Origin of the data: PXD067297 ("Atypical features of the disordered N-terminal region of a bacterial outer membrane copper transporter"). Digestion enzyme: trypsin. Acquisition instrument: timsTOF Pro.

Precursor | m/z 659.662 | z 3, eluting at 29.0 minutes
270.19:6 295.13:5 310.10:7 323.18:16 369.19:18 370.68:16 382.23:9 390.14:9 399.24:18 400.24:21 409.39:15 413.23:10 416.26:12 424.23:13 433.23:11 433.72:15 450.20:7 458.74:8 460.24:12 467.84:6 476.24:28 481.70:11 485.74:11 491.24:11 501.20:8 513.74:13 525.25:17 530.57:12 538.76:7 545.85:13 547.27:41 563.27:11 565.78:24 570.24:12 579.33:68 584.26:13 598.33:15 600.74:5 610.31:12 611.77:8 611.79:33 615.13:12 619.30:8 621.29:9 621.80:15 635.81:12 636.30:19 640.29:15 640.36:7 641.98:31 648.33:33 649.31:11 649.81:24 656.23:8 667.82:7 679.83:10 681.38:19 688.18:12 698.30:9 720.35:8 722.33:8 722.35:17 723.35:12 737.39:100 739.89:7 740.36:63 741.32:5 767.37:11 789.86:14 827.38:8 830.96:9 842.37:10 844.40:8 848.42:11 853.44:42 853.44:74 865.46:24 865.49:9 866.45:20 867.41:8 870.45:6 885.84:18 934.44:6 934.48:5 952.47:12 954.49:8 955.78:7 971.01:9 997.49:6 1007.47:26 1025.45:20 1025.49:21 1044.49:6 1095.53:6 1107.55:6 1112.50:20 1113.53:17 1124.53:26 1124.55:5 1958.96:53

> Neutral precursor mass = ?
Using (m/z − 1.00728) × 3, the mass is 1975.964 Da.

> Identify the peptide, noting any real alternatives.
ELRPEDLN[Deamidated]GSQGTYQLR (highly likely)

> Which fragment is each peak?
737.39 y6, 853.44 b7, 579.33 y4, 740.36 b6, 611.79 b11-H2O++, 1124.53 y10, 1007.47 b9-H2O, 865.46 y7, 1025.49 b9, 1112.50 b10, 399.24 b3, 722.35 b6-H2O, 370.68 b6++, 640.29 b12-H2O++, 789.86 y14++, 424.23 y7-H2O++, 570.24 internal PEDLN[Deamidated], 416.26 y3, 610.31 y11-H2O++, 952.47 y8, 649.31 b12++, 433.23 y7++, 848.42 y7-NH3, 619.30 y11++, 450.20 internal QGTY, 667.82 y12-H2O++, 997.49 a9, 934.48 y8-H2O

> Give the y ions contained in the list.
y3, y4, y6, y7, y8, y10, y11 and y14.

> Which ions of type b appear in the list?
b3, b6, b7, b9, b10 and b12.

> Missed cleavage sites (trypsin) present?
None were missed.

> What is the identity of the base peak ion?
m/z 737.39 represents y6, namely the last 6 residues (GTYQLR), charge 1+.